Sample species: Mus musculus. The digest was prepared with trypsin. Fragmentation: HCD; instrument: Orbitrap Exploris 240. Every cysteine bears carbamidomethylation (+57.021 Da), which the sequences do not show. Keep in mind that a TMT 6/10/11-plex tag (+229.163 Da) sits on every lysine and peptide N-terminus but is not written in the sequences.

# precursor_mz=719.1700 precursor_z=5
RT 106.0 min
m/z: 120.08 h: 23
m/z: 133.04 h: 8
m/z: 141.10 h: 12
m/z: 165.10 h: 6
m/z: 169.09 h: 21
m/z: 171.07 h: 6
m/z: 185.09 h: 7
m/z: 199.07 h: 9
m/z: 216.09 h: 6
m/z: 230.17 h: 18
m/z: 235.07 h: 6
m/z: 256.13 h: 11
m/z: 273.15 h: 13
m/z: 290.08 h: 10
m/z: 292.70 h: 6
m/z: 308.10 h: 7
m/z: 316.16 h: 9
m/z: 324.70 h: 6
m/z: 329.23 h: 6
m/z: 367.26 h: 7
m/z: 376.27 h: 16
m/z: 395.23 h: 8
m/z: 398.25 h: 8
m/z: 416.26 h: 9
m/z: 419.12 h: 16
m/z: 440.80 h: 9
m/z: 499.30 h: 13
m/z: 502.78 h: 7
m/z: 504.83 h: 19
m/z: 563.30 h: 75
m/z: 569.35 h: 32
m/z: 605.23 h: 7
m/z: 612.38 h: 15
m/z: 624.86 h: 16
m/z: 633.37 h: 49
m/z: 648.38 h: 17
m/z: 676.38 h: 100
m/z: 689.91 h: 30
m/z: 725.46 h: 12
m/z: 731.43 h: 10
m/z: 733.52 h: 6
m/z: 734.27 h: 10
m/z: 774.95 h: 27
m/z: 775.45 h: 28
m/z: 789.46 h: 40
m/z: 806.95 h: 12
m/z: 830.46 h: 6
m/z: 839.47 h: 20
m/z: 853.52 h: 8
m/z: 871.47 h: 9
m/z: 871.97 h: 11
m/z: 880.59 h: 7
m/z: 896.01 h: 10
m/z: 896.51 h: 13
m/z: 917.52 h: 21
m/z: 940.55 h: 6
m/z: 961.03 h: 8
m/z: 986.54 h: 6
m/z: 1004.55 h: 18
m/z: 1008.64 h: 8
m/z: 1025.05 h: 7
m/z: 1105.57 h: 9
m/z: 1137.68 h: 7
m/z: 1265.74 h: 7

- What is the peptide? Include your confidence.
  VSM[Oxidation]ILQSPAFCEELESM[Oxidation]IQEQFKK
Certainty: near certain, 99%
Not ruled out: -

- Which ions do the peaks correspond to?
    120.08 imm. F
  133.04 imm. C(cam)
  141.10 int(PA-CO)
  169.09 int(PA)
  185.09 int(SP)
  216.09 int(QS)
  230.17 tag ion
  235.07 int(SM[Oxidation])
  256.13 int(SPA)
  290.08 int(CE)
  308.10 int(FC)
  316.16 int(PAF)
  329.23 b1
  367.26 y2^2
  376.27 y1
  398.25 b2-H2O
  416.26 b2
  419.12 int(CEE)
  440.80 y3^2
  499.30 b3-CH4SO
  504.83 y4^2
  563.30 b3
  569.35 y5^2
  605.23 int(PAFCE)
  612.38 b4-CH4SO
  624.86 y6-NH3^2
  633.37 y6^2
  648.38 a4
  676.38 b4
  689.91 y7^2
  725.46 b5-CH4SO
  733.52 y2
  734.27 int(PAFCEE)
  774.95 y9-CH4SO^2
  775.45 y9-CH4SO^2 M+1
  789.46 b5
  806.95 y9^2
  839.47 y10-CH4SO^2
  853.52 b6-CH4SO
  871.47 y10^2
  871.97 y10^2 M+1
  880.59 y3
  917.52 b6
  940.55 b7-CH4SO
  986.54 b7-H2O
  1004.55 b7
  1008.64 y4
  1137.68 y5
  1265.74 y6

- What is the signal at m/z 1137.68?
  The signal at m/z 1137.68 is annotated y5: the last 5 residues (EQFKK), charge 1+.

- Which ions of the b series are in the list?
  b1, b2, b3, b4, b5, b6 and b7.

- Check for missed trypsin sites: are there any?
  Missed cleavage count: 1; located after K23.

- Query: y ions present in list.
  y1, y2, y3, y4, y5, y6, y7, y9 and y10.